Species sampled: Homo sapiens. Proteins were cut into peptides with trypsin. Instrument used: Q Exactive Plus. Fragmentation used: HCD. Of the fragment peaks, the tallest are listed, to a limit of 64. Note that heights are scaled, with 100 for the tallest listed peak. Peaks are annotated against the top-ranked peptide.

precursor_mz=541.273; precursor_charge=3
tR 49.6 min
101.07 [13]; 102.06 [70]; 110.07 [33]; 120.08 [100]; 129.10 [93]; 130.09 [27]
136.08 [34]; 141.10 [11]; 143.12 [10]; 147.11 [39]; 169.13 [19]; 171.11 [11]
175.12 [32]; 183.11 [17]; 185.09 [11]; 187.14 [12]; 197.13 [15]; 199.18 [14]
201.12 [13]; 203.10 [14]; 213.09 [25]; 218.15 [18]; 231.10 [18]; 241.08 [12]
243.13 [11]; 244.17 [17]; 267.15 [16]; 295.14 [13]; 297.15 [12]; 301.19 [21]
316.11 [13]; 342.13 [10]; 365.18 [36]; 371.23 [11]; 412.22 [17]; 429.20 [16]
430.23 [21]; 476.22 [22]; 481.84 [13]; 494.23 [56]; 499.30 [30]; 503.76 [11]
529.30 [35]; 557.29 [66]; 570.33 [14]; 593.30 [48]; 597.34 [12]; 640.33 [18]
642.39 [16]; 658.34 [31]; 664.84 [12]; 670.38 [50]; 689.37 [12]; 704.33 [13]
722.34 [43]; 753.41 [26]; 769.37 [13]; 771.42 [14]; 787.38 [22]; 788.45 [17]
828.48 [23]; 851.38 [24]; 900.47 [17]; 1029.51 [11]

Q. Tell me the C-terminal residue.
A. Lysine, written K.

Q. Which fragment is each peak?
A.
y1 +K 147.11
y2 +A 218.15
y3 +M(ox) 365.18
y4 +E 494.23
y5 +V 593.30
y5^2 297.15
y6 +E 722.34
y7 +E 851.38
b3 +KLE 371.23
b5 +GE 557.29
b6 +L 670.38
b7 +T 771.42
b8 +E 900.47
b9 +E 1029.51
y1-H2O 129.10
y1-NH3 130.09
y2-NH3 201.12
y3-CH4SO 301.19
y4-CH4SO 430.23
y4-H2O 476.22
y6-CH4SO 658.34
y6-H2O 704.33
y7-CH4SO 787.38
b7-H2O 753.41
a5 529.30
a6 642.39
int EGE 316.11
int LEGE 429.20
imm(E) 102.06

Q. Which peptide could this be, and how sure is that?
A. KLEGELTEEVEM(ox)AK
Est. probability: 0.99
Other contenders: n/a

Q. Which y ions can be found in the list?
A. y1, y2, y3, y4, y5, y6 and y7.